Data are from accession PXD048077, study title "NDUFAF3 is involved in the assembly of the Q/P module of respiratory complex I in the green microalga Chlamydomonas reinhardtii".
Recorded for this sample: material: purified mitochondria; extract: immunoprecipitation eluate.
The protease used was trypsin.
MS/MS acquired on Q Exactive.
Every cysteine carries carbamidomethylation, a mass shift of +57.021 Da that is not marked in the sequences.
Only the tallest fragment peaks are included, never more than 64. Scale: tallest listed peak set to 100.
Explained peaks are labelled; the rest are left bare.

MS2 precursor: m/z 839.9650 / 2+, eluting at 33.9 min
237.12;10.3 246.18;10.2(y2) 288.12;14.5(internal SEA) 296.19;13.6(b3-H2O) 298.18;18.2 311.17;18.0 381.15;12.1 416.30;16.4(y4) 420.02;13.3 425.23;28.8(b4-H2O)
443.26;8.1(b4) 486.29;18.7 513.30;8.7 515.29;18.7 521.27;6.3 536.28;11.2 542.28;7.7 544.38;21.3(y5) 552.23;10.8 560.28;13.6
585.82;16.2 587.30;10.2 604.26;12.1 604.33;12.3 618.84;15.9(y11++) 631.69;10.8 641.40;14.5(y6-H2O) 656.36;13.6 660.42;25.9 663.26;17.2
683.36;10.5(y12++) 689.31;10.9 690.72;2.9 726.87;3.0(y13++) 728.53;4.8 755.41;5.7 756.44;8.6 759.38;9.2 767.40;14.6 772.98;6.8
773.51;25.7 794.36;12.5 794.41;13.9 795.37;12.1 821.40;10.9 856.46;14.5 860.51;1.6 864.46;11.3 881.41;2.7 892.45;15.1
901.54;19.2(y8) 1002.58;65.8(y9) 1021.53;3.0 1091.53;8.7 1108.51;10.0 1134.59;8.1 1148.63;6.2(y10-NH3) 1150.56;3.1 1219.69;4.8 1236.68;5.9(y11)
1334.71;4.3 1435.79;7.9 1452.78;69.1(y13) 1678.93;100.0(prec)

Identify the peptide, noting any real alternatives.
1) LISEAYTEIDKAVVK, almost certain

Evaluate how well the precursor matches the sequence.
That is an error of -2.1 ppm, since the calculated m/z is 839.9667.

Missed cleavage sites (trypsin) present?
1 missed, following K11.